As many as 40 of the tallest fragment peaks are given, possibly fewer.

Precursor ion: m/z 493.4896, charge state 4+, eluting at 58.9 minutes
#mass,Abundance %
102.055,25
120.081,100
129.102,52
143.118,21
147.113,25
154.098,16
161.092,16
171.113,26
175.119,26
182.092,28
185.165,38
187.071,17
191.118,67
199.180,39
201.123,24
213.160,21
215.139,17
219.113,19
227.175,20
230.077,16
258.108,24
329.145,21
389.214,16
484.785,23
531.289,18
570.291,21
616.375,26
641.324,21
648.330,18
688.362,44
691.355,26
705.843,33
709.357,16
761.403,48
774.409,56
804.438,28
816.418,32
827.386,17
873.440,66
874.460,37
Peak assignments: 147.113 (y1 +K), 709.357 (y6), 648.330 (y11²⁺), 705.843 (y12²⁺ +D), 219.113 (b2 +AF), 129.102 (y1-H2O), 191.118 (a2), 102.055 (imm E), 120.081 (imm F)
Candidate: AFNDLDEESLKSDTMKK (confidence 90%)
Modified residues: none
Formula: C83H135N21O32S
Theoretical neutral mass: 1969.9303 Da
Precursor mass error: -0.5 ppm
Matched intensity: 30%

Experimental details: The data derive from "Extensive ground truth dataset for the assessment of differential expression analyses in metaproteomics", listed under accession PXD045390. Peptides were produced with trypsin as the protease. MS instrument: Orbitrap Exploris 480 | fragmentation: HCD.